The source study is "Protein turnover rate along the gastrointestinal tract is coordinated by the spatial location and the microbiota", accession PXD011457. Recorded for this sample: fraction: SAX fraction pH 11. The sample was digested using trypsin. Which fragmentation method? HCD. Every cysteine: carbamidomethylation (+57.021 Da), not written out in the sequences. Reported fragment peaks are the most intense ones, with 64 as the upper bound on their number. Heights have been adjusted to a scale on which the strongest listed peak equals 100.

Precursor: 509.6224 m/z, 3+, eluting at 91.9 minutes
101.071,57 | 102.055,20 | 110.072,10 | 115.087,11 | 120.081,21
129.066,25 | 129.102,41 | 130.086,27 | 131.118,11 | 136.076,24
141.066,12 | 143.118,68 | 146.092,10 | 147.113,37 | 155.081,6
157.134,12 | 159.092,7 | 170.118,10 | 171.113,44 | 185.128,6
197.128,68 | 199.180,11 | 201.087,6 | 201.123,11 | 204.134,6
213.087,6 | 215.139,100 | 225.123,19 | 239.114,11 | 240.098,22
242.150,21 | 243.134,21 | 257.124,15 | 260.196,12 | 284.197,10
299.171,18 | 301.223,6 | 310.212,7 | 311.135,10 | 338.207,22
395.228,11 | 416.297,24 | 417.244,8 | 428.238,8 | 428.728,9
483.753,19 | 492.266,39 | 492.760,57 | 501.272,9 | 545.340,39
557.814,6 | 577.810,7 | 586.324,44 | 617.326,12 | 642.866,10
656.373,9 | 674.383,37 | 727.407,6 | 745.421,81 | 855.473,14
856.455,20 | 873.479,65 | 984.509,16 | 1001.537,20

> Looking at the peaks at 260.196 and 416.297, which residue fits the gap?
They sit 156.101 apart, and that matches arginine (R) (residue mass 156.101).

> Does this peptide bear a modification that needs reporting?
No modification to report.

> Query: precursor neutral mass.
1525.845 Da, where the mass equals 3 times (m/z − 1.00728).

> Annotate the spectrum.
mz,ion
147.113,y1 +K
260.196,y2 +L
416.297,y3 +R
545.340,y4 +E
674.383,y5 +E
745.421,y6 +A
873.479,y7 +Q
1001.537,y8 +Q
501.272,y8^2
557.814,y9^2 +L
586.324,y10^2 +G
642.866,y11^2 +L
243.134,b2 +EL
129.102,y1-H2O
130.086,y1-NH3
656.373,y5-H2O
727.407,y6-H2O
855.473,y7-H2O
856.455,y7-NH3
428.238,y7-H2O^2
428.728,y7-NH3^2
984.509,y8-NH3
492.266,y8-H2O^2
492.760,y8-NH3^2
577.810,y10-NH3^2
225.123,b2-H2O
338.207,b3-H2O
395.228,b4-H2O
102.055,a1
215.139,a2
143.118,int. LG-CO
171.113,int. LG
201.087,int. AE
242.150,int. LQ
257.124,int. QQ
284.197,int. LLG
299.171,int. GLQ
101.071,imm(Q)

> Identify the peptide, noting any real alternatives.
ELLGLQQAEERLK
Probability correct: 0.99

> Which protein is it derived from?
Terminal uridylyltransferase 7 (Tut7, Q5BLK4), residues 213 to 225.

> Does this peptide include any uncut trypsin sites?
The peptide has 1, after R11.